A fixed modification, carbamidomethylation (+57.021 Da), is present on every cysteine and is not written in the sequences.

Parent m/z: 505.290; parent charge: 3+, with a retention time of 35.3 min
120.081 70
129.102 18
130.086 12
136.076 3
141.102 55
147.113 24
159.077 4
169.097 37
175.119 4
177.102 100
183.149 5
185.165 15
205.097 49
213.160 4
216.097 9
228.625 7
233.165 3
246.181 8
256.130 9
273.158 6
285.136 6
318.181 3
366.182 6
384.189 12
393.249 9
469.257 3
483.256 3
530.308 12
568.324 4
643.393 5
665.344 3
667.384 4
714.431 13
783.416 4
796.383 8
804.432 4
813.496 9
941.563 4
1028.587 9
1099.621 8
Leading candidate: GFIPASQVALHFVK
Match confidence: almost certain
Other contenders: nothing close
Mods: none
Calculated mass: 1512.8453 Da
Backbone bonds with an ion: 12 of 13
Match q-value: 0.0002
Ions assigned: imm. F at 120.081; y1-H2O+ at 129.102; y1-NH3+ at 130.086; PA-CO internal at 141.102; y1+ at 147.113; AS internal at 159.077; PA internal at 169.097; a2+ at 177.102; b2+ at 205.097; SQ internal at 216.097; y2+ at 246.181; PAS internal at 256.130; HF internal at 285.136; b3+ at 318.181; PASQ internal at 384.189; y3+ at 393.249; ALHF internal at 469.257; PASQV internal at 483.256; y4+ at 530.308; y5+ at 643.393; y6+ at 714.431; y7+ at 813.496; y8+ at 941.563; y9+ at 1028.587; y10+ at 1099.621

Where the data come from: Proteolytic enzyme: trypsin. Recorded with HCD fragmentation (instrument: Q Exactive HF).